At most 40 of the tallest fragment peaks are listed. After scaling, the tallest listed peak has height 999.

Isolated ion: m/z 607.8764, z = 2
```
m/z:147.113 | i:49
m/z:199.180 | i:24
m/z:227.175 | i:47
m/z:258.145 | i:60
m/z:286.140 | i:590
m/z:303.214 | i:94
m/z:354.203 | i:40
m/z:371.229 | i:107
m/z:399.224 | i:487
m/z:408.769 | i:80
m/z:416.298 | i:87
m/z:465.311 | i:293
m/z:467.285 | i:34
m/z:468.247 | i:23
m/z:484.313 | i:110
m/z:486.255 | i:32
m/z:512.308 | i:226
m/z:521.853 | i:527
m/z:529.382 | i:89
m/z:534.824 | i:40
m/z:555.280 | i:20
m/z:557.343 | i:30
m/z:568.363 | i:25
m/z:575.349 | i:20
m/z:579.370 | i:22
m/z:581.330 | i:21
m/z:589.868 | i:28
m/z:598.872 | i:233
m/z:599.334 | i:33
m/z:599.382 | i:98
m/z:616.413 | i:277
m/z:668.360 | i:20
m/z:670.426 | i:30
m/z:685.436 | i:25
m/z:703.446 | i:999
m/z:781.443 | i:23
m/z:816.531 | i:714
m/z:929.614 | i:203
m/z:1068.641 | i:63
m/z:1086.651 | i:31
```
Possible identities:
* GDILLSSLIRK (prob. 99%)
PTMs: none
Calculated monoisotopic mass: 1213.7394 Da
Precursor error: -1.0 ppm
Share of listed intensity explained: 95%
Measured neutral mass: 1213.738 Da
Order not fixed by the main ion series: none
What each peak is: [(147.113, "y1"), (199.180, "int(IL-CO)"), (227.175, "int(IL)"), (258.145, "a3"), (286.140, "b3"), (303.214, "y2"), (371.229, "a4"), (399.224, "b4"), (408.769, "y7++"), (416.298, "y3"), (465.311, "y8++"), (484.313, "a5"), (512.308, "b5"), (521.853, "y9++"), (529.382, "y4"), (534.824, "b10++"), (579.370, "y10++"), (581.330, "b6-H2O"), (598.872, "precursor-H2O++"), (599.334, "b6"), (599.382, "y5-NH3"), (616.413, "y5"), (668.360, "b7-H2O"), (685.436, "y6-H2O"), (703.446, "y6"), (781.443, "b8-H2O"), (816.531, "y7"), (929.614, "y8"), (1068.641, "b10")]

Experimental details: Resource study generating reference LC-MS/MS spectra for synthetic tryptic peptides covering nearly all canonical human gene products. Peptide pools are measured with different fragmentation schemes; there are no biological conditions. How were the ions fragmented? By HCD. The peptides are synthetic standards.